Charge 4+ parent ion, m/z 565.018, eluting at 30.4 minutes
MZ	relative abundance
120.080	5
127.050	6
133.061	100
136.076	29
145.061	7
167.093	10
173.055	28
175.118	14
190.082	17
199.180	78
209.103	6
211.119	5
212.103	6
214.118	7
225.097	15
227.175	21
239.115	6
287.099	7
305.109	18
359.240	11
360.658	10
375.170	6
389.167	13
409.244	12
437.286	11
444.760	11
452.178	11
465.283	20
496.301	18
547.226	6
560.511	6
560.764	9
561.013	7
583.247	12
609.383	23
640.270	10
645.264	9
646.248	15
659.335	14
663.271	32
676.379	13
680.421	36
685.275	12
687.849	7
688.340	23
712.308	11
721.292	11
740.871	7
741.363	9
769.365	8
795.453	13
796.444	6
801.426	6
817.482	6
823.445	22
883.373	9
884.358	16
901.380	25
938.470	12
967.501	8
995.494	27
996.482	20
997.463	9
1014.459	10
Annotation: 136.076: imm(Y) | 175.118: y1 | 225.097: b2 | 359.240: y3 | 389.167: b7++ | 409.244: y7++ | 444.760: y8++ | 496.301: y4 | 560.511: prec-H2O++++ | 560.764: prec-NH3++++ | 561.013: prec-NH3++++ isotope | 583.247: b6 | 609.383: y5 | 659.335: y12++ | 680.421: y6 | 685.275: b12++ | 740.871: y13++ | 817.482: y7 | 997.463: b18-H2O++
Suggested sequence: HSGVSDH(cam)YAENDAHALHLAR
Probability: 35%
Could also be: HSGVSD(cam)HYAENDAHALHLAR (15%); HSGVSDHYAEND(cam)AHALHLAR (10%); HSGVSDHYAE(cam)NDAHALHLAR (5%)
The doubt is over which residue is modified.
Observed mass: 2256.043 Da

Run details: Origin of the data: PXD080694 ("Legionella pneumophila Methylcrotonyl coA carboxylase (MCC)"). Species listed for the study: Legionella pneumophila subsp. pneumophila and Legionella pneumophila subsp. pneumophila str. Philadelphia 1. StrepXT affinity purification, SDS-PAGE, gel band excision, digestion, LC-MS/MS on Orbitrap Exploris 240. Sample details: strain: Philadelphia 1 (ATCC 33152); extract: StrepXT affinity purification, SDS-PAGE gel band. Proteins were proteolysed with trypsin. These spectra were measured on Orbitrap Exploris 240.